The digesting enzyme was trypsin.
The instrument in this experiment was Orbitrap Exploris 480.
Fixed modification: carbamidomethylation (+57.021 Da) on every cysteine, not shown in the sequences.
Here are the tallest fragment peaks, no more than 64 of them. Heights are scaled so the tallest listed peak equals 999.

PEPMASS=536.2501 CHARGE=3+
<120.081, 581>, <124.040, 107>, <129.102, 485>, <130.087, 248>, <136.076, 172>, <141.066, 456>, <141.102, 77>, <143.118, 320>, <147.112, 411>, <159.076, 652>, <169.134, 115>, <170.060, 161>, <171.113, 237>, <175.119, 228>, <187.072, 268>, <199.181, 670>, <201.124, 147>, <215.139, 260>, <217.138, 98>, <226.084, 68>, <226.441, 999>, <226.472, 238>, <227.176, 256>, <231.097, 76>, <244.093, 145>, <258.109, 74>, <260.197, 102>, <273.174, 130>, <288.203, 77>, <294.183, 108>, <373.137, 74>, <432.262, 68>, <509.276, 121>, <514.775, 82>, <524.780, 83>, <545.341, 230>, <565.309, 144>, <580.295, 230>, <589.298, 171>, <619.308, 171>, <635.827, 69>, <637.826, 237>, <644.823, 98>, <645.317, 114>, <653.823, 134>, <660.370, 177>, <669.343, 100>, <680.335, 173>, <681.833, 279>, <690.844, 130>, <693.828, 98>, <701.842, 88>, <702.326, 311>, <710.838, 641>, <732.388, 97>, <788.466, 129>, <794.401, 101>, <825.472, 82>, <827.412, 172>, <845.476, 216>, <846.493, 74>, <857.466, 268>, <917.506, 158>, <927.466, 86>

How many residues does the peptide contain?
Peptide length = 13 residues.

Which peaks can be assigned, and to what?
y1 +K	147.112
y3 +RE	432.262
y4 +L	545.341
y4++	273.174
y5 +D	660.370
y6 +K	788.466
y7 +E	917.506
y8++ +M	524.780
y9++ +E	589.298
y10++ +E	653.823
y11++ +N	710.838
b2 +GE	187.072
y1-H2O	129.102
y1-NH3	130.087
y9-H2O++	580.295
y10-H2O++	644.823
y10-NH3++	645.317
y11-H2O++	701.842
y11-NH3++	702.326
a2	159.076
int(ENE)	373.137

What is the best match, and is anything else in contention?
GENEEMEKDLREK
Probability: 0.99
Other contenders: none in contention